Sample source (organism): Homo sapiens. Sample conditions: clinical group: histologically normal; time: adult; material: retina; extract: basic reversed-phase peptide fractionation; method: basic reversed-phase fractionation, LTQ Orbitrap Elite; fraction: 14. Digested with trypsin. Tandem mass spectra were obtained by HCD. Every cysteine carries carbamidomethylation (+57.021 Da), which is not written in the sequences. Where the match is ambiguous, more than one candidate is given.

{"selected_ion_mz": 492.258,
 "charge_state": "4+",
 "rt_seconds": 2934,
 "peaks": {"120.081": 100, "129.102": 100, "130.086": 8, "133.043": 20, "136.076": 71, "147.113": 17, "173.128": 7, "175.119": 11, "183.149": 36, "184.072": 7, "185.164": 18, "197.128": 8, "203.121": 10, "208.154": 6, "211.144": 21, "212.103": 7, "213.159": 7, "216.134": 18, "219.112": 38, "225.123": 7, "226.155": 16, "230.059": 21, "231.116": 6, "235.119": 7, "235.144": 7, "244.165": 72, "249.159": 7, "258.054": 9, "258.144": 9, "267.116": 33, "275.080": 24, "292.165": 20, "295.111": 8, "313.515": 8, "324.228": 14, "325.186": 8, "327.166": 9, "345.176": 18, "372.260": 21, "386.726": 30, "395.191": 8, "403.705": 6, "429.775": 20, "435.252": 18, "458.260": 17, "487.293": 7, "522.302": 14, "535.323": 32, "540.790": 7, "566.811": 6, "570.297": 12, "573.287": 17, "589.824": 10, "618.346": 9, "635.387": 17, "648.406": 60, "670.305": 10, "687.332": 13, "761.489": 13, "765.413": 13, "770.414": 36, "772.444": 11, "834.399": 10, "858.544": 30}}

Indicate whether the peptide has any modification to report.
Nope.

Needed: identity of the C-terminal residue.
K (lysine).

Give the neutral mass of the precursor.
1965.003 Da, calculated as (m/z − 1.00728) × 4.

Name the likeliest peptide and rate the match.
1. SKELDNFCNPIIYKPK | secure, 99%

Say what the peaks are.
120.081 is Imm-F, 129.102 is y1-H2O, 130.086 is y1-NH3, 133.043 is Imm-C(cam), 136.076 is Imm-Y, 147.113 is y1, 183.149 is int(PI-CO), 211.144 is int(PI), 212.103 is int(NP), 216.134 is b2, 226.155 is y2-H2O, 244.165 is y2, 258.144 is int(KE), 275.080 is int(CN), 292.165 is int(YK), 324.228 is int(PII), 325.186 is int(NPI), 327.166 is b3-H2O, 345.176 is b3, 372.260 is y3, 429.775 is y7++, 458.260 is b4, 487.293 is int(PIIY), 535.323 is y4, 566.811 is y9++, 573.287 is b5, 648.406 is y5, 670.305 is b6-NH3, 687.332 is b6, 761.489 is y6, 834.399 is b7, 858.544 is y7

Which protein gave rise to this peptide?
Heat shock 70 kDa protein 4L (HSPA4L, O95757), residues 775 to 790.

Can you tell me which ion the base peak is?
m/z: 120.081 | Ion: Imm-F | Description: the immonium ion of phenylalanine

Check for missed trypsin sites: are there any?
n = 1; after K2.

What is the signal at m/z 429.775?
m/z 429.775 represents y7++, namely the last 7 residues (PIIYKPK), charge 2+.